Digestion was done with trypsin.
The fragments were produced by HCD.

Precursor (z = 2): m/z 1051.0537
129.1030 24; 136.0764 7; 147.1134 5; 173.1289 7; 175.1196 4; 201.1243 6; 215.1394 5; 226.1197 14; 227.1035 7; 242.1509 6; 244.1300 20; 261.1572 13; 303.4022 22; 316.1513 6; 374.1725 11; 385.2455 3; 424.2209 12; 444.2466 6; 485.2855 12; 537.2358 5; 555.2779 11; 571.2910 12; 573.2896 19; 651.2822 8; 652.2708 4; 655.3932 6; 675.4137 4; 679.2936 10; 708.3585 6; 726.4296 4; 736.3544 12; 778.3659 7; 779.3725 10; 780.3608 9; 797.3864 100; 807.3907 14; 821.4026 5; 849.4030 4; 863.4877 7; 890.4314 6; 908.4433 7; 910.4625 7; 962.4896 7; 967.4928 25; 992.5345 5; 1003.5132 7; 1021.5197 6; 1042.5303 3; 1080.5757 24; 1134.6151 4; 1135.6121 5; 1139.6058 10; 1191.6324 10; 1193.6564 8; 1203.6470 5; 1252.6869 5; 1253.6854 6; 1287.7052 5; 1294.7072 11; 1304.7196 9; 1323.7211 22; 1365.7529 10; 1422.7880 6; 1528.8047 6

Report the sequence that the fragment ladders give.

The 2+ precursor ion, m/z 1051.0537, has neutral mass 2100.093 Da.

y ladder, starting at 19.018 for water plus a proton, read from the C-terminus:
y1 147.1134: +128.0956 = K
y2 261.1572: +114.0438 = N
y3 424.2209: +163.0637 = Y
y4 571.2910: +147.0701 = F
y6 797.3864: +226.0954 = a gap (could be E + P, in either order)
y7 910.4625: +113.0761 = L/I
y8 967.4928: +57.0303 = G
y9 1080.5757: +113.0829 = L/I
y10 1193.6564: +113.0807 = L/I
y11 1294.7072: +101.0508 = T
y12 1365.7529: +71.0457 = A
y13 1528.8047: +163.0518 = Y
From the last y ion to the whole peptide (MH+): 572.30 = residues left unassigned

Here is the b series, read from the N-terminus and starting from a proton (1.007):
b2 201.1243: +200.1170 = a gap (could be L/I + S, or T + V, in either order)
b3 316.1513: +115.0270 = D
b4 444.2466: +128.0953 = K
b5 573.2896: +129.0430 = E
b6 736.3544: +163.0648 = Y
b7 807.3907: +71.0363 = A
b8 908.4433: +101.0526 = T
b9 1021.5197: +113.0764 = L/I
b10 1134.6151: +113.0954 = L/I
b11 1191.6324: +57.0173 = G
b12 1304.7196: +113.0872 = L/I

That gives {200.1170}DKEYATLLGL{226.0954}FYNK; these steps do not settle the rest. Any L could be I.

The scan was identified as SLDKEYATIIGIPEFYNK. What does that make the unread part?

- SL: calculated 200.116, observed 200.1170
- PE: calculated 226.095, observed 226.0954
Total: 2100.078 Da calculated, 2100.093 Da from the precursor.

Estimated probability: 99%
Labelled peaks: {"129.1030": "y1-H2O", "136.0764": "immonium Y", "147.1134": "y1", "173.1289": "a2", "201.1243": "b2", "215.1394": "int. TI", "227.1035": "int. PE", "244.1300": "y2-NH3", "261.1572": "y2", "316.1513": "b3", "374.1725": "int. PEF", "385.2455": "int. TIIG", "424.2209": "y3", "444.2466": "b4", "537.2358": "int. PEFY", "555.2779": "b5-H2O", "571.2910": "y4", "573.2896": "b5", "651.2822": "int. PEFYN", "708.3585": "a6", "736.3544": "b6", "779.3725": "y6-H2O", "780.3608": "y6-NH3", "797.3864": "y6", "807.3907": "b7", "890.4314": "b8-H2O", "908.4433": "b8", "910.4625": "y7", "967.4928": "y8", "1003.5132": "b9-H2O", "1021.5197": "b9", "1042.5303": "precursor-NH3++", "1080.5757": "y9", "1134.6151": "b10", "1135.6121": "b10 iso1", "1191.6324": "b11", "1193.6564": "y10", "1294.7072": "y11", "1304.7196": "b12", "1365.7529": "y12", "1528.8047": "y13"}